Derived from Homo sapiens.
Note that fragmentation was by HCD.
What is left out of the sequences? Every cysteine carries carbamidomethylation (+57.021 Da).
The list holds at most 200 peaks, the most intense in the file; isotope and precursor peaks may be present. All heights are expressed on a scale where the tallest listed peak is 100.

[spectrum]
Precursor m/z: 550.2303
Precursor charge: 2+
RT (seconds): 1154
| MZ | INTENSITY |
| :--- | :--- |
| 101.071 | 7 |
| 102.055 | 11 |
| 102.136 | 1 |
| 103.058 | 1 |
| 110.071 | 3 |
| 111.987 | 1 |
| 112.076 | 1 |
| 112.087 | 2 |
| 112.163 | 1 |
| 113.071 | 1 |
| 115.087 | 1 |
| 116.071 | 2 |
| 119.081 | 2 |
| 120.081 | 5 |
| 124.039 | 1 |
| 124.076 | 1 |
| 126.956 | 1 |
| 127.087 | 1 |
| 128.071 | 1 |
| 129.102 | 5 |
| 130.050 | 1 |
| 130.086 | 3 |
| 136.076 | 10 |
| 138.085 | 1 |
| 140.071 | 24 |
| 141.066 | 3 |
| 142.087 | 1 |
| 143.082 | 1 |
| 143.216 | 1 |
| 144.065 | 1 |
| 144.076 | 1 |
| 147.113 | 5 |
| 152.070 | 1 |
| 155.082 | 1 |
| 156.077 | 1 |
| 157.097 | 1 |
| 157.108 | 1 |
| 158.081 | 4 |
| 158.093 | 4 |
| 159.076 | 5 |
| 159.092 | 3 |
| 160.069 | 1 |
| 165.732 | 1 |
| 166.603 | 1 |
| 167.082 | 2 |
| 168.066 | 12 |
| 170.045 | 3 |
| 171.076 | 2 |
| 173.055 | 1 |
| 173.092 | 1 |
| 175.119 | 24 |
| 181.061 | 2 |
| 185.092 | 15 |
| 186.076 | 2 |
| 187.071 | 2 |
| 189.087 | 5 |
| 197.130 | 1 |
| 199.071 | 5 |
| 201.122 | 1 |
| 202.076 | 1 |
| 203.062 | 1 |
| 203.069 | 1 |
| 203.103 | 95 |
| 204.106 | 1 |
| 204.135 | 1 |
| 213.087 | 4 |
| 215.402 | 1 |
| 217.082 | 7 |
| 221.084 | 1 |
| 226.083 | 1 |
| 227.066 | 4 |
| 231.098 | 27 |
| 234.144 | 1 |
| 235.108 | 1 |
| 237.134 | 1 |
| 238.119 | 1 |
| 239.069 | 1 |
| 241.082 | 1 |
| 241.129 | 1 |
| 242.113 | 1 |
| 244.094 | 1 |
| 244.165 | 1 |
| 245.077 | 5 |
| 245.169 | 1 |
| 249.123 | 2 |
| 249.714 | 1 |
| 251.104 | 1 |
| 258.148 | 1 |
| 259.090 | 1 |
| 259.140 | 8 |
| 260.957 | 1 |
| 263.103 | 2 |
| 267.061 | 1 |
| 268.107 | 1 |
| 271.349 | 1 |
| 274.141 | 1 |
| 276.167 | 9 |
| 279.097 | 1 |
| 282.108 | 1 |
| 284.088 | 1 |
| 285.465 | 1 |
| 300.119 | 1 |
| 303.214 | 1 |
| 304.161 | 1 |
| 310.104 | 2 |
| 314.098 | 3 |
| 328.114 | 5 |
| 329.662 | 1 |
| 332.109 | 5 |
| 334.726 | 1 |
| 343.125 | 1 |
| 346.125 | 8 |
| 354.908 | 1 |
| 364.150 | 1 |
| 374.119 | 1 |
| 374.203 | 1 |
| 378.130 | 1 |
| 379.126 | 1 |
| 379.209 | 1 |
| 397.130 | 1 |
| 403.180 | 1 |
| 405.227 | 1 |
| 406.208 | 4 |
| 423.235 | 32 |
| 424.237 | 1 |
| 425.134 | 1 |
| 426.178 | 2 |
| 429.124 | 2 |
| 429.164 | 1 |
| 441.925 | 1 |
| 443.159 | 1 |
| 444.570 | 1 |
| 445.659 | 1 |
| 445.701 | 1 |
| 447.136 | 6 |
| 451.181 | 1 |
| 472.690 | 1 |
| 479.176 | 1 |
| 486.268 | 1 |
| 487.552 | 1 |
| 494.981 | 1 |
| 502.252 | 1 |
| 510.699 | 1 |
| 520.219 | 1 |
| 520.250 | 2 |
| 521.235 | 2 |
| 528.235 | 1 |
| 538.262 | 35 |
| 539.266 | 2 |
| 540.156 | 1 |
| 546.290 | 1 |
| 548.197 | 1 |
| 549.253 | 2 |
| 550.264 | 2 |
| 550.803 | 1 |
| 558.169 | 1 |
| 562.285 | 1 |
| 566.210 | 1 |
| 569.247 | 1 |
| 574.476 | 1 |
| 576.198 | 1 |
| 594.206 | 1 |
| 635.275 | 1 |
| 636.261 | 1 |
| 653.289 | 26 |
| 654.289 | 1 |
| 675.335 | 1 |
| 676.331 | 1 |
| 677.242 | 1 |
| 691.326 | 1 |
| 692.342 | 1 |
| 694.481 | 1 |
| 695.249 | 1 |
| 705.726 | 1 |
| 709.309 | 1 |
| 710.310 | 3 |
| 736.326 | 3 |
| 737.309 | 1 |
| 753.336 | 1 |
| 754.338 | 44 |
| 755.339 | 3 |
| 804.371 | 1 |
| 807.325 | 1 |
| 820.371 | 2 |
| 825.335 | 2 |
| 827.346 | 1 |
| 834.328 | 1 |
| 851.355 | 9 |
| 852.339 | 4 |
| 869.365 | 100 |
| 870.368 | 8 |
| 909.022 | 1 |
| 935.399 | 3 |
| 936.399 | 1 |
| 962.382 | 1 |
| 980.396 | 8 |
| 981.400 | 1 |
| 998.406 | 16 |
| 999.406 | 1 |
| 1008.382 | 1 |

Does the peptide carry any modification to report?
None to report.

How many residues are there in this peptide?
Its length is 9 residues.

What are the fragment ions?
immonium E (102.055); immonium E 13C (103.058); immonium R-17 (112.087); immonium F (120.081); y1-18 (157.108); y1-17 (158.093); y1 (175.119); int. DT-28 (189.087); int. DT-18 (199.071); a2 (203.103); a2 13C (204.106); b2-18 (213.087); int. DT (217.082); int. ED-18 (227.066); b2 (231.098); int. DF-28 (235.108); int. ED (245.077); int. FT (249.123); y2-17 (259.140); int. DF (263.103); y2 (276.167); int. DTD-18 (314.098); b3-18 (328.114); int. DTD (332.109); b3 (346.125); int. DFT (364.150); int. DDF (378.130); y3-18 (405.227); y3-17 (406.208); y3 (423.235); y3 13C (424.237); y7-18^2 (426.178); b4-18 (429.164); int. DTDD (447.136); int. TDDF (479.176); y4-18 (520.250); y4-17 (521.235); y4 (538.262); y4 13C (539.266); y5-18 (635.275); y5-17 (636.261); y5 (653.289); y5 13C (654.289); y6-18 (736.326); y6-17 (737.309); y6 (754.338); y6 13C (755.339); y7-18 (851.355); y7-17 (852.339); y7 (869.365); y7 13C (870.368); y8-18 (980.396); y8-18 13C (981.400); y8 (998.406); y8 13C (999.406)

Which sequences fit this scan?
TEDTDDFTR 99%

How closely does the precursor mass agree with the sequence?
m/z calculated: 550.2306. Resulting error: -0.5 ppm.

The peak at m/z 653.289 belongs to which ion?
For m/z 653.289, the assignment is y5: the last 5 residues (DDFTR), charge 1+.